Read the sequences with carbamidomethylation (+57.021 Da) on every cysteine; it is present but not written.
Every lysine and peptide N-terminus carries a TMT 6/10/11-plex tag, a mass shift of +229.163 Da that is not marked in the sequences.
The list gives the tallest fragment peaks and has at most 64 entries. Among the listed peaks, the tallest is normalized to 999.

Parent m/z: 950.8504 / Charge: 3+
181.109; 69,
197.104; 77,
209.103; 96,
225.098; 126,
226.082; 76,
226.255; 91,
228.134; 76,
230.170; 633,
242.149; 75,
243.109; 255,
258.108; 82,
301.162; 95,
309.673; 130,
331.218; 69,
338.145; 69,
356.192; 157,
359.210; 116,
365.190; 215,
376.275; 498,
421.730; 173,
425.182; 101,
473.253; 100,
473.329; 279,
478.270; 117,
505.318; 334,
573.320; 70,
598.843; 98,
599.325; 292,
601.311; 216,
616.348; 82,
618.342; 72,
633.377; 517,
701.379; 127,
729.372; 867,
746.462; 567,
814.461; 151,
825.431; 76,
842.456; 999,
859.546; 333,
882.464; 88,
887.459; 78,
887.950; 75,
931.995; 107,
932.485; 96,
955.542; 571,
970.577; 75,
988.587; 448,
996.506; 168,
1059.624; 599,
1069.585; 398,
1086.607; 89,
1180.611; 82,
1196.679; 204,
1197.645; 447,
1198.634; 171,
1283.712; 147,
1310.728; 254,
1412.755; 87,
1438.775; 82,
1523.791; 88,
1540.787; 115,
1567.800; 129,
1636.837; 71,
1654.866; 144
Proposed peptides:
#1 ENQQIINQIQESHAEIIQEK (very high, 99%)
Mods: only the fixed ones
Elemental formula: C117[13C]8H206N32[15N]2O41
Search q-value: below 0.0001
Source protein: RB1-inducible coiled-coil protein 1 (RB1CC1, Q8TDY2)
Residues: 1020-1039
Neutral mass: 2849.529 Da
Order taken from the database: none
Matched peaks:
y(1): 376.275
y(2): 505.318
y(3): 633.377
y(4): 746.462
y(5): 859.546
y(6): 988.587
y(7): 1059.624
y(8): 1196.679
y(8)²⁺: 598.843
y(9): 1283.712
y(10): 1412.755
b(1): 359.210
b(2): 473.253
b(3): 601.311
b(4): 729.372
b(5): 842.456
b(6): 955.542
b(7): 1069.585
b(8): 1197.645
b(9): 1310.728
b(10): 1438.775
b(12): 1654.866
b(14)²⁺: 931.995
b(15)²⁺: 996.506
y(3)-NH3: 616.348
y(6)-H2O: 970.577
y(11)-NH3: 1523.791
y(13)-H2O²⁺: 882.464
b(5)-NH3: 825.431
b(8)-NH3: 1180.611
b(12)-H2O: 1636.837
b(13)-H2O²⁺: 887.459
b(13)-NH3²⁺: 887.950
a(1): 331.218
a(3): 573.320
a(4): 701.379
a(5): 814.461
internal HA-CO: 181.109
internal SH-CO: 197.104
internal HA: 209.103
internal SH: 225.098
internal IN: 228.134
internal QI: 242.149
internal NQ: 243.109
internal QE: 258.108
internal HAE: 338.145
internal INQ: 356.192
tag ion: 230.170

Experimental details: The sample is from Homo sapiens. The proteins had been digested by trypsin. Instrument: Orbitrap Fusion, HCD.